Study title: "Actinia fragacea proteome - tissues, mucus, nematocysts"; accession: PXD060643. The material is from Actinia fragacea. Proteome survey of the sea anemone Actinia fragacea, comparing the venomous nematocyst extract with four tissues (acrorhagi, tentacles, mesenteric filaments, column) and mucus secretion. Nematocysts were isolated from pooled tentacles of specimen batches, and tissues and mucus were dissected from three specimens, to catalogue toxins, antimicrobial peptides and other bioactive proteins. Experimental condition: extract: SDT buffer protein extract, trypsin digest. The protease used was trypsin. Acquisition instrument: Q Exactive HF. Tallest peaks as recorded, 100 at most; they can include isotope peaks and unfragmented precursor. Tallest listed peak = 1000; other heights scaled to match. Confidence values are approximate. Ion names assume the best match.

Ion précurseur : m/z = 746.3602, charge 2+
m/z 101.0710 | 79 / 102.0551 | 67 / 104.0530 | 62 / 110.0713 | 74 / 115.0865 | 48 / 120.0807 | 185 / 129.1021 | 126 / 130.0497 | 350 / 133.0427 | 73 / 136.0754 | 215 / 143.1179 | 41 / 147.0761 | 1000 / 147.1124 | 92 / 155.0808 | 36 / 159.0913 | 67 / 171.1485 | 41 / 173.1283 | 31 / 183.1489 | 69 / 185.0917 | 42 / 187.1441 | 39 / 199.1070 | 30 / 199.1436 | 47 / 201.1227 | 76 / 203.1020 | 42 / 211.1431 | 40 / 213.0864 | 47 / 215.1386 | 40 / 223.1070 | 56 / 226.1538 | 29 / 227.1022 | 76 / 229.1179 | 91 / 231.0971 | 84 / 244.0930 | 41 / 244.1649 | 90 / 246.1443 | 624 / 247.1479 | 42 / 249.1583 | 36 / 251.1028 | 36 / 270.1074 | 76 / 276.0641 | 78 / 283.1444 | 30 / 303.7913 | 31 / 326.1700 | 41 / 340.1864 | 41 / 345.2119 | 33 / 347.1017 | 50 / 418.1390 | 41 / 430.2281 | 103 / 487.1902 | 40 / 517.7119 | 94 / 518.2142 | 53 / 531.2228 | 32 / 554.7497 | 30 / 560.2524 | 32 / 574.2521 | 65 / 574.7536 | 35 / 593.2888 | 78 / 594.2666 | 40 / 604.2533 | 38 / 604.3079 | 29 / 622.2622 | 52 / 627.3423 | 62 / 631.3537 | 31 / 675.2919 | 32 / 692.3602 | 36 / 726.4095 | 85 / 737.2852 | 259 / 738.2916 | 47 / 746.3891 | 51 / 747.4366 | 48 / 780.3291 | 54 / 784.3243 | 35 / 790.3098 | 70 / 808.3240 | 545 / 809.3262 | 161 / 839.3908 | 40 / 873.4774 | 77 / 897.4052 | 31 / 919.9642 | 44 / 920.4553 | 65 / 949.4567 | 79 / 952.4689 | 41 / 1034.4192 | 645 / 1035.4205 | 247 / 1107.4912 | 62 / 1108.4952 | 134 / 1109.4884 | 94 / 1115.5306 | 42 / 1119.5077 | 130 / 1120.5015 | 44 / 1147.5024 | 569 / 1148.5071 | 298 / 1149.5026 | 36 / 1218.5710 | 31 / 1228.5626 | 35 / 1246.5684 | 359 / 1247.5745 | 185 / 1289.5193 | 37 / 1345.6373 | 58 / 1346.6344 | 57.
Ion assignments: 147.0761 = y1, 246.1443 = y2, 345.2119 = y3, 251.1028 = b2, 622.2622 = b5, 737.2852 = b6, 808.3240 = b7, 1034.4192 = b9, 517.7119 = b9 2+, 1147.5024 = b10, 574.2521 = b10 2+, 1246.5684 = b11, 1345.6373 = b12, 130.0497 = y1-NH3, 229.1179 = y2-NH3, 604.2533 = b5-H2O, 790.3098 = b7-H2O, 1228.5626 = b11-H2O, 223.1070 = a2, 594.2666 = a5, 780.3291 = a7, 1119.5077 = a10, 1218.5710 = a11, 171.1485 = internal VV-CO, 199.1070 = internal PE-CO, 199.1436 = internal VV, 227.1022 = internal PE, 340.1864 = internal PEI, 487.1902 = internal FSHD, 101.0710 = imm(Q), 102.0551 = imm(E), 110.0713 = imm(H), 120.0807 = imm(F), 136.0754 = imm(Y), 247.1479 = y2 iso1, 518.2142 = b9 2+ iso1, 574.7536 = b10 2+ iso1, 738.2916 = b6 iso1, 809.3262 = b7 iso1, 1035.4205 = b9 iso1, 1120.5015 = a10 iso1, 1148.5071 = b10 iso1, 1149.5026 = b10 iso2, 1247.5745 = b11 iso1, 1346.6344 = b12 iso1
Peptide: SYFSHDAPEIVVQ
Confidence: very high
Other candidates: nothing close
Mods: none
Formula: C68H98N16O22
Calculated monoisotopic mass: 1490.7042 Da
Error: +1.1 ppm
Share of listed intensity explained: 71%
Bond coverage: 8 of 12
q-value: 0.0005
From protein: Calcium-binding protein LPS1-alpha-like (LOC116299632, A0A6P8IDD9)
Specificity: one end was not made by the enzyme